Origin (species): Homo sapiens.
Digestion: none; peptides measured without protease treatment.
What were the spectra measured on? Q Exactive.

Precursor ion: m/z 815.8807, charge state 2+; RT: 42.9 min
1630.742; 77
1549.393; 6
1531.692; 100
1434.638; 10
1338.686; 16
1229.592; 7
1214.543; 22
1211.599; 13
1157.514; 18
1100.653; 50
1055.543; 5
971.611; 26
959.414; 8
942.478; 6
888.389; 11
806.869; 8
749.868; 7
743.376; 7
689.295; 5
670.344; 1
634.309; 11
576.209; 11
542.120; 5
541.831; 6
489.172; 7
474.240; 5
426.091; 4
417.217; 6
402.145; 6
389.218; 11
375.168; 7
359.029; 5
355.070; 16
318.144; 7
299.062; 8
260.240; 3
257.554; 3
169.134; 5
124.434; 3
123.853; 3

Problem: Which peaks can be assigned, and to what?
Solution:
| m/z | ion |
|---|---|
| 402.145 | y3 |
| 489.172 | y4 |
| 576.209 | y5 |
| 689.295 | y6 |
| 888.389 | y9 |
| 959.414 | y10 |
| 1157.514 | y12 |
| 1214.543 | y13 |
| 1434.638 | y15 |
| 1531.692 | y16 |
| 417.217 | b4 |
| 474.240 | b5 |
| 743.376 | b8 |
| 942.478 | b11 |
| 1055.543 | b12 |
| 1229.592 | b14 |
| 1211.599 | b14-H2O |
| 169.134 | a2 |
| 389.218 | a4 |
| 806.869 | precursor-H2O++ |
| 318.144 | internal-PGY |
| 375.168 | internal-PGYG |

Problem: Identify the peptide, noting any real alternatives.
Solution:
- VPGYGPTAGAAISSHMD, probability 99%

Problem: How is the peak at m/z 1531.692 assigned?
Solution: The identity of the m/z 1531.692 peak is y16: the last 16 residues (PGYGPTAGAAISSHMD), charge 1+.

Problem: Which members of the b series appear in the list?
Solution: b4, b5, b8, b11, b12 and b14.